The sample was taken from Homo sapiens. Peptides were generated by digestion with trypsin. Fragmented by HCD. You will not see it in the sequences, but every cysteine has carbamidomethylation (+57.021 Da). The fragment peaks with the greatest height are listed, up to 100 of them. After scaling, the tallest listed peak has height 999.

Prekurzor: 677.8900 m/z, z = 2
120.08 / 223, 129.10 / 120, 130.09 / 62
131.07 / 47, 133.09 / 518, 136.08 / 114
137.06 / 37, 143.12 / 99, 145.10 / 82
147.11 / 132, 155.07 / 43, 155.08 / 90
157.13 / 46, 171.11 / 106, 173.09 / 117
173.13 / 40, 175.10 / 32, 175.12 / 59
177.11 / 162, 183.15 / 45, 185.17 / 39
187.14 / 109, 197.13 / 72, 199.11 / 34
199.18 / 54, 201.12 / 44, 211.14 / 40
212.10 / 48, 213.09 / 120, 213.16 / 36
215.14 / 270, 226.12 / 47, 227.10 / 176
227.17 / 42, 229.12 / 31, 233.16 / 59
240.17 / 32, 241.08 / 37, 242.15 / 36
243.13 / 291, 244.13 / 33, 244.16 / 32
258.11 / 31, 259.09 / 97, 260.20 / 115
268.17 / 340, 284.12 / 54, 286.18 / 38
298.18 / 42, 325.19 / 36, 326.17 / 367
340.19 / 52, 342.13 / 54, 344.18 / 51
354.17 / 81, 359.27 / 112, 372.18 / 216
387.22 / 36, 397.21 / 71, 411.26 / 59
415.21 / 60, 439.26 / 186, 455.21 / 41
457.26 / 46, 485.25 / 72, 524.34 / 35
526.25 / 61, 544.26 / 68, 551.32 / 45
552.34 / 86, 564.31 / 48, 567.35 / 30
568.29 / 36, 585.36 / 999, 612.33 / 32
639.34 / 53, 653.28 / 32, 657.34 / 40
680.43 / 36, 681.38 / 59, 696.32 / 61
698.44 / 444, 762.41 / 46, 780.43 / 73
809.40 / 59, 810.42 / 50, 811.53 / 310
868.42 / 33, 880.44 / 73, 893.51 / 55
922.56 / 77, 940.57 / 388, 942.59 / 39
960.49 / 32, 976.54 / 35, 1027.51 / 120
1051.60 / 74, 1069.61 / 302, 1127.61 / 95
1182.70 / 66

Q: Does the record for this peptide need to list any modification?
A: Affirmative: deamidation on Q4.

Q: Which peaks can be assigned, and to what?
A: 147.11 = y1 | 260.20 = y2 | 359.27 = y3 | 585.36 = y5 | 698.44 = y6 | 811.53 = y7 | 940.57 = y8 | 1069.61 = y9 | 1182.70 = y10 | 173.09 = b2 | 286.18 = b3 | 415.21 = b4 | 544.26 = b5 | 657.34 = b6 | 129.10 = y1-H2O | 130.09 = y1-NH3 | 567.35 = y5-H2O | 680.43 = y6-H2O | 922.56 = y8-H2O | 1051.60 = y9-H2O | 155.08 = b2-H2O | 268.17 = b3-H2O | 397.21 = b4-H2O | 526.25 = b5-H2O | 639.34 = b6-H2O | 145.10 = a2 | 387.22 = a4 | 183.15 = internal LP-CO | 185.17 = internal VL-CO | 187.14 = internal TL-CO | 197.13 = internal TL-H2O | 199.18 = internal IL-CO | 201.12 = internal EV-CO | 211.14 = internal LP | 213.16 = internal VL | 215.14 = internal TL | 227.10 = internal PE | 227.17 = internal IL | 229.12 = internal EV | 241.08 = internal Q(deam)E-H2O | 243.13 = internal LQ(deam) | 259.09 = internal Q(deam)E | 326.17 = internal PEV | 340.19 = internal LPE | 344.18 = internal TLQ(deam) | 354.17 = internal LQ(deam)E-H2O | 372.18 = internal LQ(deam)E | 439.26 = internal LPEV

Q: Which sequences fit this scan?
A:
* ATLQ(deam)EILPEVLK: 99%

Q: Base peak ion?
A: m/z 585.36 corresponds to y5, i.e. the last 5 residues (PEVLK), charge 1+.